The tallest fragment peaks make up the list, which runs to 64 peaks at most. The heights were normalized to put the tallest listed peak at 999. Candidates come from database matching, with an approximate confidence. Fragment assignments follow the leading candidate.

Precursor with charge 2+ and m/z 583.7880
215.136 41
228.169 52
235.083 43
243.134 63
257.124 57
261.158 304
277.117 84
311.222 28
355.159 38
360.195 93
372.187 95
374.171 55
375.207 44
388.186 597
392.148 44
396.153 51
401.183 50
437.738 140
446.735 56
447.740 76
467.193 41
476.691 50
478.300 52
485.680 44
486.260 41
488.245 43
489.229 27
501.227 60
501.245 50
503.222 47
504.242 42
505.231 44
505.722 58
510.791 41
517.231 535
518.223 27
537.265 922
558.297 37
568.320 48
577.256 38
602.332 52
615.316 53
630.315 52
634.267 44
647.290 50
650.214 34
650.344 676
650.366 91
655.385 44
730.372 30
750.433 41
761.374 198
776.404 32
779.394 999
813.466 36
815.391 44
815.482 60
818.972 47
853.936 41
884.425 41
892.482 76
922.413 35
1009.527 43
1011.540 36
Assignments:
- 261.158: y_2 +NK
- 537.265: y_4 +FE
- 650.344: y_5 +I
- 779.394: y_6 +E
- 892.482: y_7 +L
- 446.735: y_7^2
- 388.186: b_3 +[Gln->pyro-Glu]-QYL
- 517.231: b_4 +E
- 630.315: b_5 +I
- 372.187: y_3-H2O
- 761.374: y_6-H2O
- 437.738: y_7-H2O^2
- 360.195: a_3
- 243.134: internal-LE
- 277.117: internal-FE
- 504.242: internal-IFEN
Interpretation: [Gln->pyro-Glu]-QYLEIFENK, high
Molecular formula: C55H79N11O17
Intensity explained: 69%
Bonds covered: 5 of 8
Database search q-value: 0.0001
Observed mass: 1165.561 Da
Order not shown by the fragments: Q1-Y2, F6-E7, N8-K9

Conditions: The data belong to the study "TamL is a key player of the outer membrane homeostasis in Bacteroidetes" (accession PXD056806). The sample under study is from Flavobacterium johnsoniae. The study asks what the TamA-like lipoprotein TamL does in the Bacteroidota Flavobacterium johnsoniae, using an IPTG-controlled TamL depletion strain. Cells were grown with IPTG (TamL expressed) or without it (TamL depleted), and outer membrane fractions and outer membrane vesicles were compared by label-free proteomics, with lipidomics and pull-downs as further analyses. Protease used: trypsin. Spectrometer: timsTOF Pro.